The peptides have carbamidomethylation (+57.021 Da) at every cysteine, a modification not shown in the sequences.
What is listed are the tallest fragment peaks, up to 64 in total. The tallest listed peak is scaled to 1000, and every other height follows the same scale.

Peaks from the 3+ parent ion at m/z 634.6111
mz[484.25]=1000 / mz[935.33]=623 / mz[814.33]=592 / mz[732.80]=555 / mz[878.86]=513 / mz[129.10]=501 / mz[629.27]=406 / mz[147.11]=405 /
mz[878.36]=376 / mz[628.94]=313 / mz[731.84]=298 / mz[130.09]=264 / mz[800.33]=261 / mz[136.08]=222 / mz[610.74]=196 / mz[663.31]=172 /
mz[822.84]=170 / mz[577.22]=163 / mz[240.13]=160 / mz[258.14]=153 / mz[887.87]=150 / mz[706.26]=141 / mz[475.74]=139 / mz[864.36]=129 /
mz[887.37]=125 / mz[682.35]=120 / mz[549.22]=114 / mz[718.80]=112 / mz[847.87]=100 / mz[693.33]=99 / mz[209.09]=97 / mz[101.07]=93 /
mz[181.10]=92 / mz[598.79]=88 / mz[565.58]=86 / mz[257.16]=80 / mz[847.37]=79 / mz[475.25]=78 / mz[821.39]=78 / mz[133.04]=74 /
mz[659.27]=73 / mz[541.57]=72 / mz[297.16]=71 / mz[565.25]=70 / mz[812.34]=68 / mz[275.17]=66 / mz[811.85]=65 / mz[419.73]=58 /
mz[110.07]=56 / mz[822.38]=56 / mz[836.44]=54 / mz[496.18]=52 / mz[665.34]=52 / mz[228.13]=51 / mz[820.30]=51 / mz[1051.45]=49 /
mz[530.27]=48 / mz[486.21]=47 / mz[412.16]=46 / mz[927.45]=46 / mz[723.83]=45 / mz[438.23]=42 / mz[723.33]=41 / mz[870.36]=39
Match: [-17.0265]-QPACHENDERPFYQK (prob. 0.99)
PTMs: cyclisation to pyroglutamate on the N-terminus
Calculated mass: 1900.8162 Da
Precursor error: -2.5 ppm
Explained intensity: 83%
Backbone bonds with an ion: 13 of 14
Precursor neutral mass: 1900.811 Da
Residues the ladder does not order: Q1-P2
Peak annotations: 101.07 [Imm-Q]; 110.07 [Imm-H]; 129.10 [y1-H2O]; 130.09 [y1-NH3]; 133.04 [Imm-C(cam)]; 136.08 [Imm-Y]; 147.11 [y1]; 181.10 [a2]; 209.09 [b2]; 257.16 [y2-H2O]; 258.14 [y2-NH3]; 275.17 [y2]; 419.73 [y6²⁺]; 438.23 [y3]; 475.25 [y7-H2O²⁺]; 475.74 [y7-NH3²⁺]; 484.25 [y7²⁺]; 496.18 [int HEND]; 530.27 [int ERPF]; 541.57 [y12³⁺]; 549.22 [a5]; 565.25 [y13³⁺]; 565.58 [y13³⁺+i]; 577.22 [b5]; 598.79 [y9²⁺]; 610.74 [b10²⁺]; 628.94 [precursor-NH3³⁺]; 629.27 [precursor-NH3³⁺+i]; 659.27 [b11²⁺]; 663.31 [y10²⁺]; 682.35 [y5]; 706.26 [b6]; 723.33 [y11-NH3²⁺]; 723.83 [y11-NH3²⁺+i]; 731.84 [y11²⁺]; 732.80 [b12²⁺]; 811.85 [y12²⁺]; 814.33 [b13²⁺]; 820.30 [b7]; 847.37 [y13²⁺]; 847.87 [y13²⁺+i]; 878.36 [b14²⁺]; 878.86 [b14²⁺+i]; 935.33 [b8]

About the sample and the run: Sample organism: Homo sapiens. Digestion enzyme: trypsin. Ions fragmented via HCD.